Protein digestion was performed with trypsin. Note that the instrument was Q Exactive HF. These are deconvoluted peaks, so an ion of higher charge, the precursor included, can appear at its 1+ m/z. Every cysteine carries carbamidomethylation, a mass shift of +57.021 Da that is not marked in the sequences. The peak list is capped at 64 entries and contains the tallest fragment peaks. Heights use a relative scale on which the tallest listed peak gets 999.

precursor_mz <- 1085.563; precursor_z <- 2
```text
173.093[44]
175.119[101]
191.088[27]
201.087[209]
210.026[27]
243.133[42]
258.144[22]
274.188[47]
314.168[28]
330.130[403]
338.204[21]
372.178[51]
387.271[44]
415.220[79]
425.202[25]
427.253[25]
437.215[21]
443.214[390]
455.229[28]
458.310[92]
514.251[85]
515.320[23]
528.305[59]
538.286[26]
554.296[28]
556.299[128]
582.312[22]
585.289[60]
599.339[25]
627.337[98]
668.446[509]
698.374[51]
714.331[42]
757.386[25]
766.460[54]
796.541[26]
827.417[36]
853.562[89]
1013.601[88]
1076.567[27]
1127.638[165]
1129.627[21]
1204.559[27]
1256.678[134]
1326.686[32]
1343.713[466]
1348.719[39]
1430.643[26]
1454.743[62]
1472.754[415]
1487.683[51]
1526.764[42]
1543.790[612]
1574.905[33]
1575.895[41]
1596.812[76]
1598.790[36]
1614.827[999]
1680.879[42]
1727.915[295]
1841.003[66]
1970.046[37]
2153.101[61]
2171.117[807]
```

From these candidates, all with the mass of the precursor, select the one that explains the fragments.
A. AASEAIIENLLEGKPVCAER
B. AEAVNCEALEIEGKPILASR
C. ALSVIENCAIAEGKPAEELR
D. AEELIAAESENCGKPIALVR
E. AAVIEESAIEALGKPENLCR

AEELIAAESENCGKPIALVR, option D. b and y ion matches: 1 for A, 3 for B, 1 for C, 24 for D and 1 for E.

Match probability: 99%
Interpreted peaks: 1614.827: y15; 1543.790: y14; 668.446: y6; 1343.713: y12; 1472.754: y13; 330.130: b3; 443.214: b4; 1727.915: y16; 201.087: b2; 1127.638: y10; 1256.678: y11; 556.299: b5; 175.119: y1; 627.337: b6; 458.310: y4; 853.562: y8; 1013.601: y9; 415.220: a4; 1596.812: y15-H2O; 1841.003: y17; 1454.743: y13-H2O; 528.305: a5; 698.374: b7; 372.178: EEL internal; 274.188: y2; 173.093: a2; 387.271: y3; 243.133: EL internal; 1526.764: y14-NH3; 1970.046: y18; 827.417: b8; 1326.686: y12-NH3; 1076.567: parent-H2O^2; 796.541: y7; 538.286: b5-H2O; 425.202: b4-H2O; 599.339: a6; 427.253: ELIA internal